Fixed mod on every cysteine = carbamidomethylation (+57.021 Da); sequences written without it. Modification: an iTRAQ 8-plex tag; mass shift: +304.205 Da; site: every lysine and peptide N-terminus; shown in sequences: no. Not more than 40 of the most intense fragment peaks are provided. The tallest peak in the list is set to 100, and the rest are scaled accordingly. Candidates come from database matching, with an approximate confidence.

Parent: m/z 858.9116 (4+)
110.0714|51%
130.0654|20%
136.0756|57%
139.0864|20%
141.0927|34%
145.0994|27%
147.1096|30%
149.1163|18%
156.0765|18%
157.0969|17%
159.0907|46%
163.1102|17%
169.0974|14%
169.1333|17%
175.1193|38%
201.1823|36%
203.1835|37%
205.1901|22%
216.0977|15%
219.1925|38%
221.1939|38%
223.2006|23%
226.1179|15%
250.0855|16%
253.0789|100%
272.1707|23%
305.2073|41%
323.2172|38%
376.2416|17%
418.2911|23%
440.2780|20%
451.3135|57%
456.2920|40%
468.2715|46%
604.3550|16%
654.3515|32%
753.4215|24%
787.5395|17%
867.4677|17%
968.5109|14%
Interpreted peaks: 175.1193 y1 +R; 272.1707 y2 +P; 456.2920 y4 +LA; 468.2715 b1 +Y; 654.3515 b2 +W; 753.4215 b3 +V; 867.4677 b4 +N; 968.5109 b5 +T; 440.2780 a1; 226.1179 int. PAG; 110.0714 Imm-H; 136.0756 Imm-Y; 159.0907 Imm-W
Proposed peptides:
1) YWVNTPAGPVWDTQEHSEQMSGGN(+0.98)LAPR	0.65
2) YWVNTPAGPVWDTQEHSEQMSGGNLAPR as its M+1 isotope	0.15
Observed mass: 3431.617 Da

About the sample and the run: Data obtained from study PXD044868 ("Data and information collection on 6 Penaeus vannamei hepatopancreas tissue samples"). The sample originates from Penaeus vannamei. Proteins were cut into peptides with trypsin. Spectrometer: Q Exactive HF.